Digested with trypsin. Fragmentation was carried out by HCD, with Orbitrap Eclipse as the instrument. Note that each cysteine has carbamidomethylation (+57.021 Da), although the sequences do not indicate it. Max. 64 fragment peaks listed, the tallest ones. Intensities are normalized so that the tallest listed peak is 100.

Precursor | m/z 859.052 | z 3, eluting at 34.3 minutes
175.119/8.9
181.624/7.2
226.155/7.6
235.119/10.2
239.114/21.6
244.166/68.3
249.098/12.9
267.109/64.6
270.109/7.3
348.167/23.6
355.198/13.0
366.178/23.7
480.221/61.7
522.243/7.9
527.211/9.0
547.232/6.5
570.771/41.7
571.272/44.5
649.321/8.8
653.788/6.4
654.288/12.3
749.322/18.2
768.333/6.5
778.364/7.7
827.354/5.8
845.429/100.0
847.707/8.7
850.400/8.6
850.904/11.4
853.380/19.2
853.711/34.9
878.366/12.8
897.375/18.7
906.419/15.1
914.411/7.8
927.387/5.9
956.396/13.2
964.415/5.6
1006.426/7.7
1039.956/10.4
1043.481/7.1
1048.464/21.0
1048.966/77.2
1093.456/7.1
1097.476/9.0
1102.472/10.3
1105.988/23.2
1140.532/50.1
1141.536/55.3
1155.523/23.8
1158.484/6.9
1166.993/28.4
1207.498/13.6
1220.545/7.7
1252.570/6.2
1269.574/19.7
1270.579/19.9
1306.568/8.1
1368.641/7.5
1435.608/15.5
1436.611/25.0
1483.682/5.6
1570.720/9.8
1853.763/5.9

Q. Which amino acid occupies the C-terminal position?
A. K, that is, lysine.

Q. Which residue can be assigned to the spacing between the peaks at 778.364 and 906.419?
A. The difference is 128.055, which corresponds to glutamine (Q), residue mass 128.059.

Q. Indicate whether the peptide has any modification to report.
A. No.

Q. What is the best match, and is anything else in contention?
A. HEVNPGDEQSNVEPHQEFEEPK
How sure: confident, 99%

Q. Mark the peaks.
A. 226.16 y2-H2O, 235.12 int(PH), 239.11 a2, 244.17 y2, 249.10 b2-H2O, 267.11 b2, 270.11 int(PGD), 348.17 b3-H2O, 355.20 y3-H2O, 366.18 b3, 480.22 b4, 522.24 y8++, 527.21 int(PGDEQ), 547.23 b10++, 570.77 y9++, 571.27 y9++ isotope, 649.32 y5, 653.79 b12++, 749.32 b7, 768.33 int(PHQEFE), 778.36 y6, 853.38 precursor-NH3+++, 853.71 precursor-NH3+++ isotope, 878.37 b8, 906.42 y7, 1006.43 b9, 1039.96 y18-NH3++, 1043.48 y8, 1048.46 y18++, 1093.46 b10, 1140.53 y9, 1141.54 y9 isotope, 1207.50 b11, 1269.57 y10, 1270.58 y10 isotope, 1306.57 b12, 1368.64 y11, 1435.61 b13, 1436.61 b13 isotope

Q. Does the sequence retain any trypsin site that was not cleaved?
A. Zero missed sites.